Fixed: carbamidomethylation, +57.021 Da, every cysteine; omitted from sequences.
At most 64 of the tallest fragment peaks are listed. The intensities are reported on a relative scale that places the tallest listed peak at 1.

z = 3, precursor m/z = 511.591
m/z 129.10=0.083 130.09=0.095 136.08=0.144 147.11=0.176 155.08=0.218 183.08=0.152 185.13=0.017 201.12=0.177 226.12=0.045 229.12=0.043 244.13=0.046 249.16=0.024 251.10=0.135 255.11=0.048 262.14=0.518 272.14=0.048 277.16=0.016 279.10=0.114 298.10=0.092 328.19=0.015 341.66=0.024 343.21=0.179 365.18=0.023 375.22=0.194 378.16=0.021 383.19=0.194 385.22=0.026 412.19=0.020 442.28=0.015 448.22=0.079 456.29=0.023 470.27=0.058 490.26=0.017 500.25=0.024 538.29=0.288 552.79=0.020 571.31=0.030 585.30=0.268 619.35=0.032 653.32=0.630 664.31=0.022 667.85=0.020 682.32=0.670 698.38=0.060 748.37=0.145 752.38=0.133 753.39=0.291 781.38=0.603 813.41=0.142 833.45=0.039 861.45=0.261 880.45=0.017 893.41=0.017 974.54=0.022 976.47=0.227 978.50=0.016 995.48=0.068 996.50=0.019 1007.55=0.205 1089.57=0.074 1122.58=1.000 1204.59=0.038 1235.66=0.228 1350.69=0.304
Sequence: (pyro)-EADIDRVVDYIDK, 75%
Peak identities:
mz,ion
147.11,y1 +K
262.14,y2 +D
375.22,y3 +I
538.29,y4 +Y
653.32,y5 +D
752.38,y6 +V
1007.55,y8 +RV
1122.58,y9 +D
1235.66,y10 +I
1350.69,y11 +D
183.08,b2 +(pyro)-EA
298.10,b3 +D
682.32,b6 +IDR
341.66,b6 2+
781.38,b7 +V
880.45,b8 +V
995.48,b9 +D
129.10,y1-H2O
130.09,y1-NH3
244.13,y2-H2O
833.45,y7-H2O
552.79,y9-H2O 2+
664.31,b6-H2O
155.08,a2
753.39,a7
201.12,int DI-CO
229.12,int DI
249.16,int YI-CO
251.10,int DY-CO
272.14,int DR
277.16,int YI
279.10,int DY
385.22,int IDR
470.27,int DRVV
500.25,int DIDR
136.08,Y immonium

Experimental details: Species listed for the study: Spodoptera frugiperda and Trichoplusia ni. Conditions of this sample: strain: High Five; material: cells; extract: tryptic peptides, high pH reversed-phase prefractionated; method: MaxQuant Andromeda peak list, HCD FTMS. Digestion enzyme: trypsin. Multiply charged fragments may be listed at their singly charged m/z, since the data were charge-deconvoluted.